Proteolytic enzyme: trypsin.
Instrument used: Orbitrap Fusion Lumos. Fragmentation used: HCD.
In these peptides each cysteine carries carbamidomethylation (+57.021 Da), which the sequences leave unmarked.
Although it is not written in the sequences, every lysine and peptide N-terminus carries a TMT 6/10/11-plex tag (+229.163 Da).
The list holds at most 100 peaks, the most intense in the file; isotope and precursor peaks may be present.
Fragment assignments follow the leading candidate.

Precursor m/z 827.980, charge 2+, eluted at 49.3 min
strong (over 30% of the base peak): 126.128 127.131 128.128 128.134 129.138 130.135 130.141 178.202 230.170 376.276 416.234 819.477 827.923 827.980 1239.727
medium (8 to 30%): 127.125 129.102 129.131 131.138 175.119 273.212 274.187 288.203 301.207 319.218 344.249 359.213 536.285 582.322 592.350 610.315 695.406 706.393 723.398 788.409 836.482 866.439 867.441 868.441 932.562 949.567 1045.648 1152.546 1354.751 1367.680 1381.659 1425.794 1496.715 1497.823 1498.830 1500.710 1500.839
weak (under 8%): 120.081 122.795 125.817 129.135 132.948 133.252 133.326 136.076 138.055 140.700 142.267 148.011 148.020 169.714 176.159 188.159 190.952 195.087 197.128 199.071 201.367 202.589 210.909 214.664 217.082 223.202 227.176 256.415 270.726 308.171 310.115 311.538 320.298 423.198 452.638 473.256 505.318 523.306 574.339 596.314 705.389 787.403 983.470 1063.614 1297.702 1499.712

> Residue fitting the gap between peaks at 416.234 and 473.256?
Delta = 57.022; match: glycine (G) (residue mass 57.021).

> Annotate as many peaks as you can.
ion	m/z
y(1) +K	376.28
y(2) +E	505.32
y(3) +S	592.35
y(4) +N	706.39
y(5) +L	819.48
y(6) +L	932.56
y(7) +L	1045.65
y(9) +GH	1239.73
y(10) +N(deam)	1354.75
b(1) +A	301.21
b(2) +N(deam)	416.23
b(3) +G	473.26
b(4) +H	610.32
b(5) +L	723.40
b(6) +L	836.48
b(7) +L	949.57
b(8) +N	1063.61
y(3)-H2O	574.34
b(5)-H2O	705.39
b(8)-H2O++	523.31
a(1)	273.21
a(4)	582.32
a(5)	695.41
precursor++	827.98
internal GH	195.09
internal SE-H2O	199.07
internal SE	217.08
internal LL	227.18
internal GHL	308.17
internal N(deam)GH	310.12
internal N(deam)GHL	423.20
whole tag	230.17
tag reporter	126.13
tag reporter	127.13
tag reporter	127.13
tag reporter	128.13
tag reporter	128.13
tag reporter	129.13
tag reporter	129.14
tag reporter	129.14
tag reporter	130.14
tag reporter	130.14
tag reporter	131.14

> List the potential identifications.
AN(deam)GHLLLNSEK
Chance of being right: 99%

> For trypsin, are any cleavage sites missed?
None.

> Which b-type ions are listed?
b1, b2, b3, b4, b5, b6, b7 and b8.